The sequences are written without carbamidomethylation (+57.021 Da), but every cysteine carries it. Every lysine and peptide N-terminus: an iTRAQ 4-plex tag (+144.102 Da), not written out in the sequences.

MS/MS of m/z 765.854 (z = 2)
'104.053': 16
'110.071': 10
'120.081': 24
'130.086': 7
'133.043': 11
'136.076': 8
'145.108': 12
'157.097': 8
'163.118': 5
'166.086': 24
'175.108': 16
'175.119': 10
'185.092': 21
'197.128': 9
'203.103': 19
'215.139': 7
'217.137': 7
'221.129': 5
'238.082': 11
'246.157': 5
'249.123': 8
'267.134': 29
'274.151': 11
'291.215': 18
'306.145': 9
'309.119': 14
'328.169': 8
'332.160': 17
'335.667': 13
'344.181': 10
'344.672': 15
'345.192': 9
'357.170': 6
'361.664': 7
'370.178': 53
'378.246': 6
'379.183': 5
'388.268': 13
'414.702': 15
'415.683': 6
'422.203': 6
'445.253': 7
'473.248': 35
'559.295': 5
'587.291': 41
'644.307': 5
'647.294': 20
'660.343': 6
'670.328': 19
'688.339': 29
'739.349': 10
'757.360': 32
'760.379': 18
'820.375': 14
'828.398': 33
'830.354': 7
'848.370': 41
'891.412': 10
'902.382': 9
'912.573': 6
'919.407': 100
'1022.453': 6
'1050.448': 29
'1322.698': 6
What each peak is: 166.086 y1, 267.134 y2, 274.151 b1, 345.192 b2, 473.248 b3, 587.291 b4, 688.339 b5, 848.370 b6, 919.407 b7, 1050.448 b8, 249.123 y2-H2O, 670.328 b5-H2O, 830.354 b6-H2O, 902.382 b7-NH3, 246.157 a1, 445.253 a3, 559.295 a4, 660.343 a5, 820.375 a6, 891.412 a7, 1022.453 a8, 175.108 int TT-CO, 185.092 int TT-H2O, 197.128 int LT-H2O, 203.103 int TT, 215.139 int LT, 104.053 M immonium, 120.081 F immonium, 133.043 C(cam) immonium, 145.108 tag ion
Candidate sequences:
1) EAQNTCAMLTTF (high)
Formula: C61[13C]3H103N16[15N]O22S2 | Theoretical neutral mass: 1529.6976 Da | Explained intensity: 58% | Backbone bonds with an ion: 10 of 11 | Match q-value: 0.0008 | Source protein: Dihydrolipoyllysine-residue succinyltransferase component of 2-oxoglutarate dehydrogenase complex, mitochondrial (Dlst, Q9D2G2) | Residues: 241-252 | Species: Mus musculus | Specificity: one end was not made by the enzyme | Order not shown by the fragments: L9-T10

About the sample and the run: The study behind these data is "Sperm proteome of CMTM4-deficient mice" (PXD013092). Taxonomy: Mus musculus. Recorded for this sample: material: sperm; itraq mix: Cmtm4 knockout and wild type. The enzyme used for digestion was trypsin. These spectra were measured on Q Exactive.